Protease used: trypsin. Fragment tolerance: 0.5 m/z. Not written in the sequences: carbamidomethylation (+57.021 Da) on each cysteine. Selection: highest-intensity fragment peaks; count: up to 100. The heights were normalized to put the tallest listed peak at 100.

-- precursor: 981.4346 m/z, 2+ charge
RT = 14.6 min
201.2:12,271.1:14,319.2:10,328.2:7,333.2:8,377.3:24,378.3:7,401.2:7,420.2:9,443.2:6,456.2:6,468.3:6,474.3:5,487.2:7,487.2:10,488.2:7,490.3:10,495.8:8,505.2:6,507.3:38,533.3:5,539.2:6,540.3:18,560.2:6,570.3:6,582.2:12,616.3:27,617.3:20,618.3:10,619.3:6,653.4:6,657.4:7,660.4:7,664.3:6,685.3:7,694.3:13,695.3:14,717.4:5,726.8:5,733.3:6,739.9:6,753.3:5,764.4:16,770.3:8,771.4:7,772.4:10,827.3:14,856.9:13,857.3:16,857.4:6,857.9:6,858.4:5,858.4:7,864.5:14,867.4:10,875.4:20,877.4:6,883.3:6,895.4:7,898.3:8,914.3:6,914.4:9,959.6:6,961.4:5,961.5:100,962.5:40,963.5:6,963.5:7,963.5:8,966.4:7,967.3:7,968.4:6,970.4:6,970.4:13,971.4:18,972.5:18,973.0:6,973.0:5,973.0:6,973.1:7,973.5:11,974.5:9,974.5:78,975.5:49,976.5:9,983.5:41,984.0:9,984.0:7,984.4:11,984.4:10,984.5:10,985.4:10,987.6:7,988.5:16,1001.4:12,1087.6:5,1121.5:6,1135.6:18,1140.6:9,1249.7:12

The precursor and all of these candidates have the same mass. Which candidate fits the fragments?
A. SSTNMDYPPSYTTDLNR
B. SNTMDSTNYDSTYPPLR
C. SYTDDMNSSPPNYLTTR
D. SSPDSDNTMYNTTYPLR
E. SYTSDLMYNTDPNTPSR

Answer C: SYTDDMNSSPPNYLTTR.

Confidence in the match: fairly high
Annotation:
- 377.3: y3+
- 378.3: y3+ M+1
- 490.3: y4+
- 582.2: b5+
- 653.4: y5+
- 685.3: a6+
- 695.3: b6-H2O+
- 827.3: b7+
- 864.5: y7+
- 914.4: b8+
- 961.5: y8+
- 962.5: y8+ M+1
- 1001.4: b9+
- 1135.6: y10+
- 1249.7: y11+